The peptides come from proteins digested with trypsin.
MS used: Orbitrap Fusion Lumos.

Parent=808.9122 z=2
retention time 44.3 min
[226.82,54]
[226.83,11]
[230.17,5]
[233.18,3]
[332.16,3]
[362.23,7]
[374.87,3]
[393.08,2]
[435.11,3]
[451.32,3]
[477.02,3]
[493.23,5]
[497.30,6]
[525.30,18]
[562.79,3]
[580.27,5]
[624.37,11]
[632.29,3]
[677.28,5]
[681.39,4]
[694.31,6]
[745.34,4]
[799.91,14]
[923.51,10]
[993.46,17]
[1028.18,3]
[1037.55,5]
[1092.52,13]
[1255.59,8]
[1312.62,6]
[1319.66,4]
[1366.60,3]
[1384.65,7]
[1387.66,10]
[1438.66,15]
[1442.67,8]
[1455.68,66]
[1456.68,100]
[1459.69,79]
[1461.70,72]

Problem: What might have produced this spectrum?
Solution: [TMTpro]-GYVGEINSGSSSR [confident, 99%]

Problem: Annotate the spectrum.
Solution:
  332.16 y3-NH3
  362.23 b1
  493.23 y5
  497.30 a2
  525.30 b2
  580.27 y6
  624.37 b3
  677.28 y7-NH3
  681.39 b4
  694.31 y7
  799.91 precursor-H2O(2+)
  923.51 b6
  993.46 y10
  1037.55 b7
  1092.52 y11
  1255.59 y12

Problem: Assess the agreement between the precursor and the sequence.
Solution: By calculation the m/z is 808.9136, which means an error of -1.7 ppm.